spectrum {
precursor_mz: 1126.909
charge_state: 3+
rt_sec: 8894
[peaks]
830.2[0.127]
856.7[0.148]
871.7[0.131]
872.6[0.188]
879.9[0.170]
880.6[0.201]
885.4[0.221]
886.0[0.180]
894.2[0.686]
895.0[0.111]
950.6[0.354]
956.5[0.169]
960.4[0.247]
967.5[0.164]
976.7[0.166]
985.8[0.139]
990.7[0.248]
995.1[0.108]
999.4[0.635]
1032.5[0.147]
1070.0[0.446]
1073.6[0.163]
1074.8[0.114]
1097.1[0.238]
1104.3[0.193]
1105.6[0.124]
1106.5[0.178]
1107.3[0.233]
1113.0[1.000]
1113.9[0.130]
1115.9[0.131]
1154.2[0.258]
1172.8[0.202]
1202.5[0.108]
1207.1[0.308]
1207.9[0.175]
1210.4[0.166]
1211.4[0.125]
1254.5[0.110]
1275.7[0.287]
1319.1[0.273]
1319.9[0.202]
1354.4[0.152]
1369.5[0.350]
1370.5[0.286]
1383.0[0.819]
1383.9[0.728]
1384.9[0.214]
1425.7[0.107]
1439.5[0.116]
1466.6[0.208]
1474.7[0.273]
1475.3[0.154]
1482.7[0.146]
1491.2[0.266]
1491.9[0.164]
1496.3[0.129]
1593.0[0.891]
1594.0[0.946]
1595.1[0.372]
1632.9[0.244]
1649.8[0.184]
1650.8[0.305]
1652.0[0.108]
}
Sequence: [Carbamyl]-EIIDQTSHYGANNYHPLPIVISEALGAWVK
How sure: 30%
Runners-up: other (70%)
Marked peaks: 1073.6 (y10); 1172.8 (y11); 1383.0 (y13); 1593.0 (y15); 1097.1 (y20(2+)); 1207.1 (y22(2+)); 1319.1 (y24(2+)); 1369.5 (y25(2+)); 1491.2 (y27(2+)); 1070.0 (y29(3+)); 967.5 (b8); 1649.8 (b14); 894.2 (b15(2+)); 999.4 (b17(2+)); 1104.3 (b19(2+)); 1210.4 (b21(2+)); 1474.7 (b27(2+)); 1074.8 (y10 M+1); 1383.9 (y13 M+1); 1594.0 (y15 M+1)

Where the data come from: Sample source (organism): Bacillus subtilis subsp. subtilis str. 168. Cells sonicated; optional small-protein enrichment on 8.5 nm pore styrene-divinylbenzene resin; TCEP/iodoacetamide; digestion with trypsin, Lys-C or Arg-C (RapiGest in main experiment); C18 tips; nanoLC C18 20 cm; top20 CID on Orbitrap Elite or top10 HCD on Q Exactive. The digest was prepared with trypsin. MS2 fragmentation method: CID. Expect fragment mass errors of up to 0.5 m/z.